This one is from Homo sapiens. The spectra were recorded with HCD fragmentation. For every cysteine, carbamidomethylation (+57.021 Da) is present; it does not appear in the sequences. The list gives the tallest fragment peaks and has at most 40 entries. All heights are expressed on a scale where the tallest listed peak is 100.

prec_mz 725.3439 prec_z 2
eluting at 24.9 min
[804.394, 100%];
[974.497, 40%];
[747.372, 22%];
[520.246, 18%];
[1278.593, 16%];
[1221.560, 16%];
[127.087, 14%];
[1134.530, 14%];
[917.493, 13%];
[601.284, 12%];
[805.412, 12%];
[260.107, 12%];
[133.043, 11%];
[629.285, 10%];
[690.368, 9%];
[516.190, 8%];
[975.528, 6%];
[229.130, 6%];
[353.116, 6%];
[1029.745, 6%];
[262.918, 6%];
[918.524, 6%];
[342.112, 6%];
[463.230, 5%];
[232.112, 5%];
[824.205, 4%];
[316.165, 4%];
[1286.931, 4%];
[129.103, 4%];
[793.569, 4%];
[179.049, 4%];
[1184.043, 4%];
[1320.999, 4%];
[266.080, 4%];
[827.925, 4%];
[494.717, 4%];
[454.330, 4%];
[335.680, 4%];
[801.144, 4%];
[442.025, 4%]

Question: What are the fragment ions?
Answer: y5 463.230, y6 +G 520.246, y9 +GGI 747.372, y10 +G 804.394, y11 +I 917.493, y12 +G 974.497, y13 +C 1134.530, y14 +S 1221.560, y15 +G 1278.593, b2 +(carb)-KG 229.130, b3 +S 316.165, b5-NH3 516.190, b15-H2O^2 629.285, imm(C(cam)) 133.043

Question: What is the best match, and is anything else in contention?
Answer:
* (carb)-KGSCGIGGGIGGGSSR (firm)

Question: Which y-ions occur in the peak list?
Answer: y5, y6, y9, y10, y11, y12, y13, y14 and y15.

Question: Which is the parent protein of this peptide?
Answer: Keratin, type I cytoskeletal 14 (KRT14, P02533), residues 15 to 30; the same sequence is also encoded elsewhere (other genes: 1).

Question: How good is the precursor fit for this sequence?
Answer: The expected m/z is 725.3468, making the error -4.0 ppm.